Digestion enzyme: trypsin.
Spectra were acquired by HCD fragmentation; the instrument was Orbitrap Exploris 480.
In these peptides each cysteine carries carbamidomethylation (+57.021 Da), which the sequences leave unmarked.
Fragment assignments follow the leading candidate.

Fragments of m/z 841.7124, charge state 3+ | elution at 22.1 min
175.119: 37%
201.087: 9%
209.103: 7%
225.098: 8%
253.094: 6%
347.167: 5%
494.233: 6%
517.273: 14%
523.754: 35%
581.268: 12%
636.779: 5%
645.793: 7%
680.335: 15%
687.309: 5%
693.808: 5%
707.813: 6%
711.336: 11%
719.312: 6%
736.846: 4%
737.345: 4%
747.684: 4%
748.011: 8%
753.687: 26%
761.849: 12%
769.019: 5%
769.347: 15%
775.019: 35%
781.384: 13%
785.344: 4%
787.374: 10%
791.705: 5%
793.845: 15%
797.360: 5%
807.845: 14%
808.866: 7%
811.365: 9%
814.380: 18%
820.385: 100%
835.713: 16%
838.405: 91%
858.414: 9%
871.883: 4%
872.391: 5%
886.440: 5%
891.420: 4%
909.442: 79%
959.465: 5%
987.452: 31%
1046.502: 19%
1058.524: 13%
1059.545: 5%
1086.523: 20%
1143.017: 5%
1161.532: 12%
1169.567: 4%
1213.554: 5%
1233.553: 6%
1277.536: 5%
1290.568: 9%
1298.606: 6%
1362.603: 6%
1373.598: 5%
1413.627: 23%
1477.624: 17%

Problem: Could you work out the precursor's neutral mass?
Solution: 2522.115 Da, i.e. (m/z − 1.00728) × 3.

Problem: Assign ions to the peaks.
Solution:
175.119 → y1
347.167 → y3
517.273 → y5
680.335 → y6
781.384 → y7
838.405 → y8
909.442 → y9
1046.502 → y10
523.754 → y10²⁺
1161.532 → y11
581.268 → y11²⁺
1290.568 → y12
645.793 → y12²⁺
719.312 → y13²⁺
775.019 → y20³⁺
201.087 → b2
711.336 → b6
858.414 → b7
987.452 → b8
494.233 → b8²⁺
1086.523 → b9
1233.553 → b10
1362.603 → b11
1477.624 → b12
807.845 → b13²⁺
871.883 → b15²⁺
636.779 → y12-H2O²⁺
687.309 → y13-CH4SO²⁺
1298.606 → b11-CH4SO
1413.627 → b12-CH4SO
959.465 → a8
1058.524 → a9
820.385 → prec-CH4SO³⁺
835.713 → prec-H2O³⁺
209.103 → int(HA)
225.098 → int(DH-CO)
253.094 → int(DH)
787.374 → int(PRQEFE)
872.391 → b15²⁺ isotope

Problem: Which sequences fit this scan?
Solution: AEPRQEFEVM[Oxidation]EDHAGTYGLGDR 99%